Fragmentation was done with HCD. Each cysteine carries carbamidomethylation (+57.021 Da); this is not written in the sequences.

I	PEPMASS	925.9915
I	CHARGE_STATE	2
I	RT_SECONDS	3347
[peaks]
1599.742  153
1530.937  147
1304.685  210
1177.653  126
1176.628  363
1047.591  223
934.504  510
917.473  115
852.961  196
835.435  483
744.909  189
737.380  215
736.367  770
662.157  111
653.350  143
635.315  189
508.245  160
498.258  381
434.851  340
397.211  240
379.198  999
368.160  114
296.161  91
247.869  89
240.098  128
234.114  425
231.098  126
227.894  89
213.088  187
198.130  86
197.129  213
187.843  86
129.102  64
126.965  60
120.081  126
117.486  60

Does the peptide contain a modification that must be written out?
No, none.

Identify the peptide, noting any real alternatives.
FNTAIQEIVVTHWHR
How sure: 99%

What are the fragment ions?
m/z 120.081: imm F
m/z 498.258: y3
m/z 635.315: y4
m/z 736.367: y5
m/z 744.909: y12^2
m/z 835.435: y6
m/z 917.473: b8
m/z 934.504: y7
m/z 1047.591: y8
m/z 1176.628: y9
m/z 1304.685: y10

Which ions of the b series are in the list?
b8.

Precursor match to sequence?
Compared with the calculated m/z (925.9867), the error amounts to +5.2 ppm.

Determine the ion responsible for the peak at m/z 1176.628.
The peak at m/z 1176.628 is assigned to y9, which represents the last 9 residues (EIVVTHWHR), charge 1+.